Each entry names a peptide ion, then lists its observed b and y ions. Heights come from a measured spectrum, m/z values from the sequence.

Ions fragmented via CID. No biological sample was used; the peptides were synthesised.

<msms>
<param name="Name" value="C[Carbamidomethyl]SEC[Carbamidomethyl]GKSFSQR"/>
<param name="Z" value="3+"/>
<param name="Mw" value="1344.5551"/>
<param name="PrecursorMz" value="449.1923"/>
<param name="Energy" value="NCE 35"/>
<mass>175.1190 195.6084 248.0699 303.1775 312.6586 361.6335 377.1125 390.2096 405.2169 478.6837 485.2322 522.1997 537.1432 549.7535 586.2290 593.2695 594.1647 624.3100 722.2596 809.4265</mass>
<relInt>9 2 20 27 9 7 27 87 53 4 89 2 47 100 2 80 71 64 11 4</relInt>
<label>"y1" "y3++" "b2" "y2" "y5++" "b6++" "b3" "y3" "y7++" "b8++" "y8++" "b9++" "b4" "y9++" "b10++" "y10++" "b5" "y5" "b6" "y7"</label>
</msms>

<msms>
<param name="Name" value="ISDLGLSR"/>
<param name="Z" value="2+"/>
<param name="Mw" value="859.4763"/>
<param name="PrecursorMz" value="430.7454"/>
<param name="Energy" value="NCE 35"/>
<mass>175.1190 201.1234 262.1510 316.1503 330.6874 374.2034 375.2350 486.2558 545.3406 599.3399 660.3675 686.3719 747.3995</mass>
<relInt>6 30 14 40 1 3 14 8 25 7 100 2 46</relInt>
<label>"y1" "b2" "y2" "b3" "y6++" "y7++" "y3" "b5" "y5" "b6" "y6" "b7" "y7"</label>
</msms>

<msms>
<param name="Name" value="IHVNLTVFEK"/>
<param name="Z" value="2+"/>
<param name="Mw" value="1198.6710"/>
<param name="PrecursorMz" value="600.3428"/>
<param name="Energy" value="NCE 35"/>
<mass>251.1503 276.1554 350.2187 423.2238 464.2616 522.2922 543.8007 577.3456 623.3399 678.3933 736.4240 777.4617 850.4669 924.5302 949.5353 1053.5728</mass>
<relInt>41 1 20 8 3 4 77 6 9 2 7 5 42 4 100 5</relInt>
<label>"b2" "y2" "b3" "y3" "b4" "y4" "y9++" "b5" "y5" "b6" "y6" "b7" "y7" "b8" "y8" "b9"</label>
</msms>

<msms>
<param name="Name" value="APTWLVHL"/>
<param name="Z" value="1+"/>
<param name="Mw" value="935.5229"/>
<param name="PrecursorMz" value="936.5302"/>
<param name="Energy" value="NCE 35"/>
<mass>269.1608 368.2292 456.2242 481.3133 569.3082 667.3926 668.3766 768.4403 805.4355 865.4930</mass>
<relInt>2 5 1 4 15 17 52 19 100 4</relInt>
<label>"y2" "y3" "b4" "y4" "b5" "y5" "b6" "y6" "b7" "y7"</label>
</msms>

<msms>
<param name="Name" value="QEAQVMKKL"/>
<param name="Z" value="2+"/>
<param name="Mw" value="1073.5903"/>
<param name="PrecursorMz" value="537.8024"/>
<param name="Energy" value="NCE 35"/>
<mass>258.1085 260.1969 329.1456 373.7333 388.2918 408.2076 409.2519 457.2041 472.2551 473.7731 519.3323 556.2725 618.4008 687.3130 746.4593 815.4080 817.4964 943.5030 946.5390</mass>
<relInt>5 19 6 3 17 7 8 7 100 15 86 6 8 6 3 13 16 5 3</relInt>
<label>"b2" "y2" "b3" "y6++" "y3" "b7++" "y7++" "b4" "b8++" "y8++" "y4" "b5" "y5" "b6" "y6" "b7" "y7" "b8" "y8"</label>
</msms>

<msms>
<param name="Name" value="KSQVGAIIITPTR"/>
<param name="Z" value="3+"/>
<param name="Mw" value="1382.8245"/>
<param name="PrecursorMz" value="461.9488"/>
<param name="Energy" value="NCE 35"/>
<mass>175.1190 187.1133 216.1343 237.6372 276.1666 294.1792 342.7056 344.1928 350.7213 373.2194 399.2476 407.2633 443.2613 455.7896 474.2671 506.3135 571.3198 584.8561 587.3511 628.3721 684.4039 700.4352 797.4880 910.5720 1011.6197</mass>
<relInt>1 5 2 10 1 27 17 1 30 63 88 6 13 96 100 64 14 2 78 2 50 11 47 5 1</relInt>
<label>"y1" "y3++" "b2" "y4++" "y2" "y5++" "b7++" "b3" "y6++" "y3" "b8++" "y7++" "b4" "b9++" "y4" "b10++" "b6" "y11++" "y5" "y12++" "b7" "y6" "b8" "b9" "b10"</label>
</msms>